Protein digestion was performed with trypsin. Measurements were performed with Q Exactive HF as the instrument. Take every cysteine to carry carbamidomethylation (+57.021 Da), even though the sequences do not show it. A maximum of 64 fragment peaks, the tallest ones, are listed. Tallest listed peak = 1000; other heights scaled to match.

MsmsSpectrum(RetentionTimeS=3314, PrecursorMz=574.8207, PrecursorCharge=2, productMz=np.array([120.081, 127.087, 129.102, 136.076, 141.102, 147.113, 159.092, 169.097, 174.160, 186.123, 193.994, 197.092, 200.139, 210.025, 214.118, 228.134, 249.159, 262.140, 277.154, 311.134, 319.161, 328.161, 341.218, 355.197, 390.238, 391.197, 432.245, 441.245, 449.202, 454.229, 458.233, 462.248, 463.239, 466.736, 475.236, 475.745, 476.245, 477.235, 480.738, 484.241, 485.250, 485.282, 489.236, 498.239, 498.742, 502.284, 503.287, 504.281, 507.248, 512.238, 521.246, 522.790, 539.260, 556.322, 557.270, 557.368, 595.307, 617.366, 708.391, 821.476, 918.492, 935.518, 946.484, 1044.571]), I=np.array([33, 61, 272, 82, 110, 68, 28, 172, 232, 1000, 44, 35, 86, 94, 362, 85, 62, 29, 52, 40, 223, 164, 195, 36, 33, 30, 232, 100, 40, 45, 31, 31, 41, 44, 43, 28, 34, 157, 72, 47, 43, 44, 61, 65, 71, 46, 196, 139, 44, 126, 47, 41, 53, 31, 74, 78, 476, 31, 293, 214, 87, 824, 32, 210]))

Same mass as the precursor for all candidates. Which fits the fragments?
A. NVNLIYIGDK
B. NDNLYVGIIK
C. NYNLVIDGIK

A fits best. Per candidate, the matched b and y ions number 11 for A, 1 for B and 2 for C.

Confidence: 0.99
Identified fragments: 129.102: y1-18, 136.076: imm(Y), 147.113: y1, 186.123: a2, 197.092: b2-17, 200.139: internal NL-28, 214.118: b2, 228.134: internal NL, 249.159: internal IY-28, 262.140: y2, 277.154: internal IY, 311.134: b3-17, 319.161: y3, 328.161: b3, 341.218: internal NLI, 390.238: internal LIY, 432.245: y4, 441.245: b4, 449.202: internal YIGD, 504.281: internal NLIY, 595.307: y5, 708.391: y6, 821.476: y7, 918.492: y8-17, 935.518: y8